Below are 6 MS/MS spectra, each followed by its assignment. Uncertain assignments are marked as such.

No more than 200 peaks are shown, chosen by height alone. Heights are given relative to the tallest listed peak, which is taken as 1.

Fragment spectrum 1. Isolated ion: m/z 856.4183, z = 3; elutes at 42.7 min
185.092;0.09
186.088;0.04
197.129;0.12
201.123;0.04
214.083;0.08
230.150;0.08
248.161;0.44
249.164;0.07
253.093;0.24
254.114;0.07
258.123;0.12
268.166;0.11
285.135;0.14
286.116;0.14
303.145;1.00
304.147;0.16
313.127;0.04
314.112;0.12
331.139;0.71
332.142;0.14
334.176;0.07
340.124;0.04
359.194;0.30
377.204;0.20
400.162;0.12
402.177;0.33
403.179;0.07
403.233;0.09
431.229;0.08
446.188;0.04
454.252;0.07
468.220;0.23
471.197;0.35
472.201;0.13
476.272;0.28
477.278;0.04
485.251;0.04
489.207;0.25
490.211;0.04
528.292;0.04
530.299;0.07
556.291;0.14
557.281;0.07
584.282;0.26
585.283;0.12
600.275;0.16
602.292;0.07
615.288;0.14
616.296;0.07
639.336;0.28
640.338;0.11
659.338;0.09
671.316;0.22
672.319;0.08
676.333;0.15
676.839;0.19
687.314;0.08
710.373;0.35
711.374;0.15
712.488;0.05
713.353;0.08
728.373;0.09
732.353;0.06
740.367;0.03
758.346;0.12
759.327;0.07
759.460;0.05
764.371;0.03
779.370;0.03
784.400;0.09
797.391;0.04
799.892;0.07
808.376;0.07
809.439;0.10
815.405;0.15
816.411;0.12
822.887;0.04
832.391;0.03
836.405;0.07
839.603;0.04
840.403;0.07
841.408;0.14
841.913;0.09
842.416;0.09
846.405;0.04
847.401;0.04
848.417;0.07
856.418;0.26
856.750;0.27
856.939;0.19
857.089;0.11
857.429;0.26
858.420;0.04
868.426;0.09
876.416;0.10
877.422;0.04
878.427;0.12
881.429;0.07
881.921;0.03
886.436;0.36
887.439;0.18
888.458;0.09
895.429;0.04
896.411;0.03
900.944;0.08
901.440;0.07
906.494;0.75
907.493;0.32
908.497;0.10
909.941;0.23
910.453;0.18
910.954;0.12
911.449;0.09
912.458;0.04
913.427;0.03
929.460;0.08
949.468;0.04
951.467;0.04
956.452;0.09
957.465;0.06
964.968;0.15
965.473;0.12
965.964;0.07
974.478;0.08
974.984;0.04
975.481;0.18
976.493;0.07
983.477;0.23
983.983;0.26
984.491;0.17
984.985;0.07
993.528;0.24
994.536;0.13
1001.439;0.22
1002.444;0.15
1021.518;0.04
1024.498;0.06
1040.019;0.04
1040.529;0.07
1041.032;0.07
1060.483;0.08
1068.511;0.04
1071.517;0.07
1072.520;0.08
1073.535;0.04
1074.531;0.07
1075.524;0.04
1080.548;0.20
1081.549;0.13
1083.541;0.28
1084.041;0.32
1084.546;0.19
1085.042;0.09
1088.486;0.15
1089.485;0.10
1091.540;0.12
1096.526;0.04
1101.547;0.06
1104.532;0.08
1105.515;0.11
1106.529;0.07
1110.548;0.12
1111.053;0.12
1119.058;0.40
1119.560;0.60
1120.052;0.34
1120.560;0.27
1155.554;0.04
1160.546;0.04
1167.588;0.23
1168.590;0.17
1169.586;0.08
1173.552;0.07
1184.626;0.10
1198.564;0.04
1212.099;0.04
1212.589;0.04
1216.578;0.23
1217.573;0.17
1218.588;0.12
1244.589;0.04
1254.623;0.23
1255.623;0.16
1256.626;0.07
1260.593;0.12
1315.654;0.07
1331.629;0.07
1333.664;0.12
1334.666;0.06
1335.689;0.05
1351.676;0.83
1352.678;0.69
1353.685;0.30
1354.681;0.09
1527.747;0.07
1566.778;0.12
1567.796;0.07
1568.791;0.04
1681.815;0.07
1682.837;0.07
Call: [Carbamidomethyl]-SWASLFHDSKPSSSSPVAYVETK
P(correct): 45%
Identified fragments:
m/z 185.09: int. PS
m/z 197.13: int. PV
m/z 201.12: int. SL
m/z 230.15: y_2-H2O
m/z 248.16: y_2
m/z 249.16: y_2 M+1
m/z 253.09: int. HD
m/z 258.12: int. WA
m/z 268.17: int. PVA
m/z 285.14: int. FH
m/z 303.15: a_2
m/z 304.15: a_2 M+1
m/z 313.13: b_2-H2O
m/z 331.14: b_2
m/z 332.14: b_2 M+1
m/z 334.18: int. VAY
m/z 340.12: int. HDS
m/z 359.19: y_3-H2O
m/z 377.20: y_3
m/z 400.16: int. FHD
m/z 402.18: b_3
m/z 403.18: b_3 M+1
m/z 431.23: int. PVAY
m/z 446.19: int. PSSSS
m/z 468.22: int. HDSK
m/z 471.20: b_4-H2O
m/z 472.20: b_4-H2O M+1
m/z 476.27: y_4
m/z 477.28: y_4 M+1
m/z 485.25: int. SLFH
m/z 489.21: b_4
m/z 490.21: b_4 M+1
m/z 530.30: int. PVAYV
m/z 584.28: b_5-H2O
m/z 585.28: b_5-H2O M+1
m/z 600.28: b_10-NH3++
m/z 602.29: b_5
m/z 639.34: y_5
m/z 640.34: y_5 M+1
m/z 659.34: int. PVAYVE
m/z 676.33: y_13++
m/z 676.84: y_13++ M+1
m/z 710.37: y_6
m/z 711.37: y_6 M+1
m/z 809.44: y_7
m/z 841.41: y_16++
m/z 841.91: y_16++ M+1
m/z 842.42: y_16++ M+2
m/z 856.42: precursor+++
m/z 856.75: precursor+++ M+1
m/z 857.09: precursor+++ M+2
m/z 857.43: precursor+++ M+3
m/z 858.42: a_7
m/z 886.44: b_7
m/z 887.44: b_7 M+1
m/z 900.94: y_17-H2O++
m/z 901.44: y_17-H2O++ M+1
m/z 906.49: y_8
m/z 907.49: y_8 M+1
m/z 908.50: y_8 M+2
m/z 909.94: y_17++
m/z 956.45: b_18-NH3++
m/z 964.97: b_18++
m/z 965.47: b_18++ M+1
m/z 974.48: y_18-H2O++
m/z 974.98: y_18-H2O++ M+1
m/z 983.48: y_18++
m/z 983.98: y_18++ M+1
m/z 984.49: y_18++ M+2
m/z 984.99: y_18++ M+3
m/z 993.53: y_9
m/z 994.54: y_9 M+1
m/z 1001.44: b_8
m/z 1002.44: b_8 M+1
m/z 1040.02: y_19++
m/z 1040.53: y_19++ M+1
m/z 1041.03: y_19++ M+2
m/z 1060.48: a_9
m/z 1074.53: y_20-H2O++
m/z 1080.55: y_10
m/z 1081.55: y_10 M+1
m/z 1083.54: y_20++
m/z 1084.04: y_20++ M+1
m/z 1084.55: y_20++ M+2
m/z 1085.04: y_20++ M+3
m/z 1088.49: b_9
m/z 1089.49: b_9 M+1
m/z 1110.55: y_21-NH3++
m/z 1111.05: y_21-NH3++ M+1
m/z 1119.06: y_21++
m/z 1119.56: y_21++ M+1
m/z 1120.05: y_21++ M+2
m/z 1120.56: y_21++ M+3
m/z 1160.55: b_21++
m/z 1167.59: y_11
m/z 1168.59: y_11 M+1
m/z 1169.59: y_11 M+2
m/z 1198.56: b_10-H2O
m/z 1212.10: y_22++
m/z 1216.58: b_10
m/z 1217.57: b_10 M+1
m/z 1218.59: b_10 M+2
m/z 1254.62: y_12
m/z 1255.62: y_12 M+1
m/z 1256.63: y_12 M+2
m/z 1333.66: y_13-H2O
m/z 1334.67: y_13-H2O M+1
m/z 1351.68: y_13
m/z 1352.68: y_13 M+1
m/z 1353.69: y_13 M+2
m/z 1354.68: y_13 M+3
m/z 1566.78: y_15
m/z 1681.82: y_16

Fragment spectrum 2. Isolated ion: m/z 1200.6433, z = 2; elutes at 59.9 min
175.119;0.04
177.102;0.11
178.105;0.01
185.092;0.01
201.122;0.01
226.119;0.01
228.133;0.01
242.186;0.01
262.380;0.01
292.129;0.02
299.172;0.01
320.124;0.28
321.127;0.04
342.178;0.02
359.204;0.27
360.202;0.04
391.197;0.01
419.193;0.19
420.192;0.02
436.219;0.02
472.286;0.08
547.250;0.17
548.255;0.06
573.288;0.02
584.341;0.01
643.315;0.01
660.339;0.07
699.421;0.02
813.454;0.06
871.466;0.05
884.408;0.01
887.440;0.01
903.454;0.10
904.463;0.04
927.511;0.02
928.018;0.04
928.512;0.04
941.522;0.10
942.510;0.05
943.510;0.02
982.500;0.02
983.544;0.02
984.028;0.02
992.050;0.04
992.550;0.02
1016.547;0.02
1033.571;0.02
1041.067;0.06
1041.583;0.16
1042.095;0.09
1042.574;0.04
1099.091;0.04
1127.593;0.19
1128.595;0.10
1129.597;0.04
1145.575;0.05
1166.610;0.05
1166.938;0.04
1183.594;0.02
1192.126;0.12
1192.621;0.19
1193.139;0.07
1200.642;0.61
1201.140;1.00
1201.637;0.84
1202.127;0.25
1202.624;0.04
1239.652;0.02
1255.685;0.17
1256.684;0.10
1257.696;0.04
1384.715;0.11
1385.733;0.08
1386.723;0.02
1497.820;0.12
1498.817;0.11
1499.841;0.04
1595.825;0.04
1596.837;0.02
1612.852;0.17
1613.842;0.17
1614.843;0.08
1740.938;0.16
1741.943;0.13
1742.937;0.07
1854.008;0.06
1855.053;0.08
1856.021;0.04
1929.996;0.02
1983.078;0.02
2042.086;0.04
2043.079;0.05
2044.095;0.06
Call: [Carbamidomethyl]-FDVQLKDLEKWQNNLLPSR
P(correct): 70%
Identified fragments:
m/z 175.12: y_1
m/z 177.10: a_1
m/z 178.11: a_1 M+1
m/z 185.09: int. PS
m/z 228.13: int. VQ
m/z 242.19: int. LK
m/z 292.13: a_2
m/z 320.12: b_2
m/z 321.13: b_2 M+1
m/z 342.18: y_3-NH3
m/z 359.20: y_3
m/z 391.20: a_3
m/z 419.19: b_3
m/z 420.19: b_3 M+1
m/z 472.29: y_4
m/z 547.25: b_4
m/z 548.26: b_4 M+1
m/z 573.29: b_9++
m/z 643.32: b_5-NH3
m/z 660.34: b_5
m/z 699.42: y_6
m/z 813.45: y_7
m/z 903.45: b_7
m/z 904.46: b_7 M+1
m/z 927.51: y_15++
m/z 941.52: y_8
m/z 1016.55: b_8
m/z 1041.07: y_17++
m/z 1127.59: y_9
m/z 1128.60: y_9 M+1
m/z 1129.60: y_9 M+2
m/z 1145.58: b_9
m/z 1192.13: precursor-NH3++
m/z 1192.62: precursor-NH3++ M+1
m/z 1200.64: precursor++
m/z 1201.14: precursor++ M+1
m/z 1201.64: precursor++ M+2
m/z 1255.69: y_10
m/z 1256.68: y_10 M+1
m/z 1257.70: y_10 M+2
m/z 1384.72: y_11
m/z 1497.82: y_12
m/z 1498.82: y_12 M+1
m/z 1595.83: y_13-NH3
m/z 1596.84: y_13-NH3 M+1
m/z 1612.85: y_13
m/z 1740.94: y_14
m/z 1741.94: y_14 M+1
m/z 1742.94: y_14 M+2
m/z 1854.01: y_15
m/z 2042.09: b_16
m/z 2043.08: b_16 M+1
m/z 2044.10: b_16 M+2

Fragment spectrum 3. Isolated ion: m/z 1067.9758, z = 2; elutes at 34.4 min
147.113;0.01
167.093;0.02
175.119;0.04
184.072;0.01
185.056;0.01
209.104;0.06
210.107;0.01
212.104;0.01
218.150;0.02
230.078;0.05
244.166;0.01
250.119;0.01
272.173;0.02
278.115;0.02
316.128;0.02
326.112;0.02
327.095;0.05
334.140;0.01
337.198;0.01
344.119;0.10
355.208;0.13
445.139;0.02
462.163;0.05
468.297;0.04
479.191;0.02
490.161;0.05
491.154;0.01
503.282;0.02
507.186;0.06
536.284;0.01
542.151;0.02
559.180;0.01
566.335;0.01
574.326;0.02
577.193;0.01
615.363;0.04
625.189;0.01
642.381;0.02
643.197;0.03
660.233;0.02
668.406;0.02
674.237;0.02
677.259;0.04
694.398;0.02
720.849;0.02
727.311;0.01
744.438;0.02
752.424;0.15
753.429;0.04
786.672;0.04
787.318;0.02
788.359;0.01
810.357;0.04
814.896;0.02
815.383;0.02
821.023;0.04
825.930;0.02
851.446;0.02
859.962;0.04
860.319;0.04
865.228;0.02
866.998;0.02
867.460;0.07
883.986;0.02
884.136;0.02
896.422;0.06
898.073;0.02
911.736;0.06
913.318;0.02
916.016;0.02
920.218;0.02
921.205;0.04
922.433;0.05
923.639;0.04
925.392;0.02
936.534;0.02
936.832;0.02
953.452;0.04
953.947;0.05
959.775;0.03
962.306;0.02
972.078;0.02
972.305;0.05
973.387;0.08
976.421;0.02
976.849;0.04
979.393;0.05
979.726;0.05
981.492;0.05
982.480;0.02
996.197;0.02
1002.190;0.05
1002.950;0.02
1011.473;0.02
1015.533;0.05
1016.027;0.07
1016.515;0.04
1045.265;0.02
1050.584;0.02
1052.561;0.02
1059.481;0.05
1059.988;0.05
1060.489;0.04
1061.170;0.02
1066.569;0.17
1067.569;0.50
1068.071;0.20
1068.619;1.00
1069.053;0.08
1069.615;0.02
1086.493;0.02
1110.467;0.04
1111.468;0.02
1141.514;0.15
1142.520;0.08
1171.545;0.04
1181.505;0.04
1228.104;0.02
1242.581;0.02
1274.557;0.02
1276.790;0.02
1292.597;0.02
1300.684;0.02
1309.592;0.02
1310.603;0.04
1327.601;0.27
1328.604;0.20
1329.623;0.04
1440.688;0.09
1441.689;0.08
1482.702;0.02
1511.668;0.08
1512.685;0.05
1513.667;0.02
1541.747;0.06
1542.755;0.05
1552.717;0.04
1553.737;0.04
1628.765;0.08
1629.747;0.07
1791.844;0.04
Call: N[Deamidated]NNYSTIWC[Carbamidomethyl]NDHFIHAK
P(correct): 55%
Competing matches: NN[Deamidated]NYSTIWC[Carbamidomethyl]NDHFIHAK [45%]
Localization is not certain.
Identified fragments for the first candidate:
m/z 147.11: y_1
m/z 209.10: int. HA
m/z 210.11: int. HA M+1
m/z 218.15: y_2
m/z 230.08: b_2
m/z 250.12: int. NY-CO
m/z 278.12: int. NY
m/z 316.13: a_3
m/z 326.11: b_3-H2O
m/z 327.10: b_3-NH3
m/z 337.20: y_3-H2O
m/z 344.12: b_3
m/z 355.21: y_3
m/z 468.30: y_4
m/z 479.19: a_4
m/z 490.16: b_4-NH3
m/z 507.19: b_4
m/z 577.19: b_5-NH3
m/z 615.36: y_5
m/z 677.26: b_6-H2O
m/z 720.85: y_11++
m/z 752.42: y_6
m/z 753.43: y_6 M+1
m/z 814.90: y_13++
m/z 867.46: y_7
m/z 896.42: y_14++
m/z 953.45: y_15++
m/z 953.95: y_15++ M+1
m/z 976.42: b_8-H2O
m/z 981.49: y_8
m/z 1059.48: precursor-NH3++
m/z 1059.99: precursor-NH3++ M+1
m/z 1060.49: precursor-NH3++ M+2
m/z 1141.51: y_9
m/z 1142.52: y_9 M+1
m/z 1309.59: y_10-H2O
m/z 1310.60: y_10-NH3
m/z 1327.60: y_10
m/z 1328.60: y_10 M+1
m/z 1440.69: y_11
m/z 1441.69: y_11 M+1
m/z 1541.75: y_12
m/z 1542.76: y_12 M+1
m/z 1628.77: y_13
m/z 1791.84: y_14

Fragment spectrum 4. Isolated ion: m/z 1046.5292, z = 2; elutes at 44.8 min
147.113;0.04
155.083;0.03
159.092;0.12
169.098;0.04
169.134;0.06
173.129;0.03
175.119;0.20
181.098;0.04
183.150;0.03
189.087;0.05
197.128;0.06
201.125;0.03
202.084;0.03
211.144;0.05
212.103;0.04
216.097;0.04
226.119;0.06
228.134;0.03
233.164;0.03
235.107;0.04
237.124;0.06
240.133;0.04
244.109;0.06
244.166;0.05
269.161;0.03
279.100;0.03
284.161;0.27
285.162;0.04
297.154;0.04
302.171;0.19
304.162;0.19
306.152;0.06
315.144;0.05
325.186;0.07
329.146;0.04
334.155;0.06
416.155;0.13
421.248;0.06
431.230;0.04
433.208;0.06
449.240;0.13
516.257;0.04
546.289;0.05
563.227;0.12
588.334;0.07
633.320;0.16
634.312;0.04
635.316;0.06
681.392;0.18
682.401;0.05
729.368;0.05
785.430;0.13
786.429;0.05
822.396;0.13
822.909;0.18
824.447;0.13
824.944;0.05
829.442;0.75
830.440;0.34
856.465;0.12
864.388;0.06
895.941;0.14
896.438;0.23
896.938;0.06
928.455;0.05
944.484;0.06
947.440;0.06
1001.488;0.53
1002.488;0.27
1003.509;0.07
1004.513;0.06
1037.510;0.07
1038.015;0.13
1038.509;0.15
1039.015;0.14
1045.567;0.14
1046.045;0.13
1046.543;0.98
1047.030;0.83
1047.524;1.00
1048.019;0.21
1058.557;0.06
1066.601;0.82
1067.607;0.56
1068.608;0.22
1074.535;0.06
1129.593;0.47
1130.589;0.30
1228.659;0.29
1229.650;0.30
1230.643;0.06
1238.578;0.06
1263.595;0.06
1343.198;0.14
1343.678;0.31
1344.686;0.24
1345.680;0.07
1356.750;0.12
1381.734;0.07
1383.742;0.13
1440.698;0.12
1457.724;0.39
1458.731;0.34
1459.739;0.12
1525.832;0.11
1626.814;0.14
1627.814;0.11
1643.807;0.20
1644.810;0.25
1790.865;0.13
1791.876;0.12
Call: TSIFWNDVKD[Carbamidomethyl]PVSIEER
P(correct): 35%
Competing matches: TSIFWNDVK[Carbamidomethyl]DPVSIEER [5%]
Localization is not certain.
Identified fragments for the first candidate:
m/z 159.09: imm(W)
m/z 169.13: int. PV-CO
m/z 173.13: int. SI-CO
m/z 175.12: y_1
m/z 189.09: b_2
m/z 197.13: int. PV
m/z 201.13: int. SI
m/z 284.16: b_3-H2O
m/z 285.16: b_3-H2O M+1
m/z 302.17: b_3
m/z 304.16: y_2
m/z 329.15: int. NDV
m/z 334.16: int. FW
m/z 416.16: int. WND
m/z 421.25: a_4
m/z 431.23: b_4-H2O
m/z 433.21: y_3
m/z 449.24: b_4
m/z 546.29: y_4
m/z 563.23: int. FWND
m/z 633.32: y_5
m/z 635.32: b_5
m/z 729.37: y_12++
m/z 822.40: y_13++
m/z 829.44: y_7
m/z 830.44: y_7 M+1
m/z 864.39: b_7
m/z 895.94: y_14++
m/z 896.44: y_14++ M+1
m/z 896.94: y_14++ M+2
m/z 1001.49: y_8
m/z 1002.49: y_8 M+1
m/z 1037.51: precursor-H2O++
m/z 1038.02: precursor-NH3++
m/z 1038.51: precursor-NH3++ M+1
m/z 1039.02: precursor-NH3++ M+2
m/z 1074.54: b_9-NH3
m/z 1129.59: y_9
m/z 1130.59: y_9 M+1
m/z 1228.66: y_10
m/z 1263.60: b_10
m/z 1343.68: y_11
m/z 1344.69: y_11 M+1
m/z 1345.68: y_11 M+2
m/z 1440.70: y_12-NH3
m/z 1457.72: y_12
m/z 1458.73: y_12 M+1
m/z 1459.74: y_12 M+2
m/z 1643.81: y_13
m/z 1644.81: y_13 M+1
m/z 1790.87: y_14
m/z 1791.88: y_14 M+1

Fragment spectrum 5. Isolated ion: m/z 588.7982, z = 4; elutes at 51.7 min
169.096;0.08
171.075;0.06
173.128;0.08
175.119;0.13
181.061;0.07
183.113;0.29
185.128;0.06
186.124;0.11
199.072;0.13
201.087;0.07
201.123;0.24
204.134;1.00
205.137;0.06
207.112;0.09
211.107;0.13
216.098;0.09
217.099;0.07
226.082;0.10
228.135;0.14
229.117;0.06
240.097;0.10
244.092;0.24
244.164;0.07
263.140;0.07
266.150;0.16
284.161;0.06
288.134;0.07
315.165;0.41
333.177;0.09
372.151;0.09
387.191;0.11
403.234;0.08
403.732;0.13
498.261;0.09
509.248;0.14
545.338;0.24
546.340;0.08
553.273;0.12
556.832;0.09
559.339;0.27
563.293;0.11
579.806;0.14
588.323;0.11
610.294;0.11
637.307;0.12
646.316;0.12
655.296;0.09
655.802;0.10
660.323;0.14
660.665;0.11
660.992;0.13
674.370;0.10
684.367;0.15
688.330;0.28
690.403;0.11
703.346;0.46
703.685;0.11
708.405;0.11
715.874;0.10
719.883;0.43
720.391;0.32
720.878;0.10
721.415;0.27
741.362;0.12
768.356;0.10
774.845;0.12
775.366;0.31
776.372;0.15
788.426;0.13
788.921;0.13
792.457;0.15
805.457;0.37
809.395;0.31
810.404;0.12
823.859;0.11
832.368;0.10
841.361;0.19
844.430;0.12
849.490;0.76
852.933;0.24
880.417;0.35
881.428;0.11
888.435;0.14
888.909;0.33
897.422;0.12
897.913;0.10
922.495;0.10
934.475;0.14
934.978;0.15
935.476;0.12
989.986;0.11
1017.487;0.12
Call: LNEQYEHASIH[Carbamidomethyl]LWDLLEGK
P(correct): 65%
Identified fragments:
m/z 186.12: y_2-H2O
m/z 204.13: y_2
m/z 205.14: y_2 M+1
m/z 211.11: b_2-NH3
m/z 228.14: b_2
m/z 315.17: y_3-H2O
m/z 333.18: y_3
m/z 372.15: int. NEQ
m/z 559.34: y_5
m/z 674.37: y_6
m/z 684.37: y_11++
m/z 719.88: y_12++
m/z 720.39: y_12++ M+1
m/z 788.43: y_13++
m/z 788.92: y_13++ M+1
m/z 844.43: y_14-NH3++
m/z 852.93: y_14++
m/z 888.91: b_14-NH3++
m/z 897.42: b_14++
m/z 934.48: y_15++
m/z 934.98: y_15++ M+1
m/z 935.48: y_15++ M+2
m/z 989.99: y_16-NH3++

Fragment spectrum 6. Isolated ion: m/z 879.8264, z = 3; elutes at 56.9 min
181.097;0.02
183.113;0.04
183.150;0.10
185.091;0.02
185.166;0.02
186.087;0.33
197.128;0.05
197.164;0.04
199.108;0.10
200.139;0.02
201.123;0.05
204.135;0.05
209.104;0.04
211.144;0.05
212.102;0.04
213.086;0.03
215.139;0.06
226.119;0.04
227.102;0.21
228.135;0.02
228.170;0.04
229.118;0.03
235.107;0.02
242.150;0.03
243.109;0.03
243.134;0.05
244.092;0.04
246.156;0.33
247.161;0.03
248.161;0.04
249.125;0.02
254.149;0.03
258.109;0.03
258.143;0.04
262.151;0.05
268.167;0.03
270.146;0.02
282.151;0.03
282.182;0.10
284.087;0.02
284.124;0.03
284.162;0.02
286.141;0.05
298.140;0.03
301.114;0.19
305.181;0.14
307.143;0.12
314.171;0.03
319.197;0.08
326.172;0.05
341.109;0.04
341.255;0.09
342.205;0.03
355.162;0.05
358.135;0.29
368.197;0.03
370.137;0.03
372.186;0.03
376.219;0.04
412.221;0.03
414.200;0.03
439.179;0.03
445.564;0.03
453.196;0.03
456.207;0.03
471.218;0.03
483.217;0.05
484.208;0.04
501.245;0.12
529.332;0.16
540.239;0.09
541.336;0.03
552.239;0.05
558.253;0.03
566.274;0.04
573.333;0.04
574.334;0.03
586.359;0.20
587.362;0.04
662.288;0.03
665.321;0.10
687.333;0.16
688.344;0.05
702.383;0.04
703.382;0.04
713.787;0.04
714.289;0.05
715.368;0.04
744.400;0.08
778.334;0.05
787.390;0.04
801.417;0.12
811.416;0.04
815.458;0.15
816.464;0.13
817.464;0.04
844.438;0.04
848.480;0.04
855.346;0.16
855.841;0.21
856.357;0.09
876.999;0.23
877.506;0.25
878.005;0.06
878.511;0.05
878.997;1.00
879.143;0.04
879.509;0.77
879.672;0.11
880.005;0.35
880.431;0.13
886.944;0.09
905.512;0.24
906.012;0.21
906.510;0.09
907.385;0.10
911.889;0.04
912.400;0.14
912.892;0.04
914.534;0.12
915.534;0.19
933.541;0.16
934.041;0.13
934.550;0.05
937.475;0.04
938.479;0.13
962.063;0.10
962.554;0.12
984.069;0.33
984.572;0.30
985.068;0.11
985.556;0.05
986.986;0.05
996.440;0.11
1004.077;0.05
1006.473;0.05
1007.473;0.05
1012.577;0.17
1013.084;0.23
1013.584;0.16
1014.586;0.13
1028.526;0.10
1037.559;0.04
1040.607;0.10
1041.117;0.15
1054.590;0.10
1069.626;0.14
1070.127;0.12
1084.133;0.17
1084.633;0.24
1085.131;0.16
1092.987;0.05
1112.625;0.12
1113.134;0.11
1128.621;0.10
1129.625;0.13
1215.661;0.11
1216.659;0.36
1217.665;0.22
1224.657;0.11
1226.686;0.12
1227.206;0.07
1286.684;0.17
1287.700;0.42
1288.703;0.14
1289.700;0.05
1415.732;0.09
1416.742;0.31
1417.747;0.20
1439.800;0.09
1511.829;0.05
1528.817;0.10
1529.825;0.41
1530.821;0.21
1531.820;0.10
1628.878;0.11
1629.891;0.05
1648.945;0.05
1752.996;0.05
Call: NAD[Carbamidomethyl]LSITLGTSLQIRPSGNLPLATK
P(correct): 35%
Identified fragments:
m/z 186.09: b_2
m/z 248.16: y_2
m/z 319.20: y_3
m/z 341.11: b_3-NH3
m/z 358.14: b_3
m/z 471.22: b_4
m/z 529.33: y_5
m/z 540.24: b_5-H2O
m/z 558.25: b_5
m/z 848.48: y_16++
m/z 877.00: y_17++
m/z 877.51: y_17++ M+1
m/z 878.01: y_17++ M+2
m/z 878.51: y_17++ M+3
m/z 933.54: y_18++
m/z 934.04: y_18++ M+1
m/z 934.55: y_18++ M+2
m/z 984.07: y_19++
m/z 984.57: y_19++ M+1
m/z 985.07: y_19++ M+2
m/z 1040.61: y_20++
m/z 1041.12: y_20++ M+1
m/z 1084.13: y_21++
m/z 1084.63: y_21++ M+1
m/z 1085.13: y_21++ M+2
m/z 1226.69: y_23++
m/z 1753.00: y_17

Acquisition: Biological source: Homo sapiens. Conditions of this sample: strain: HEK293T; material: cells; treatment: paclitaxel (mitotic arrest); time: mitosis; medium: DMEM with 10% fetal bovine serum; extract: anti-FLAG immunoprecipitation, in-gel digest. Digest: trypsin. The instrument in this experiment was Q Exactive HF; ions were fragmented by HCD.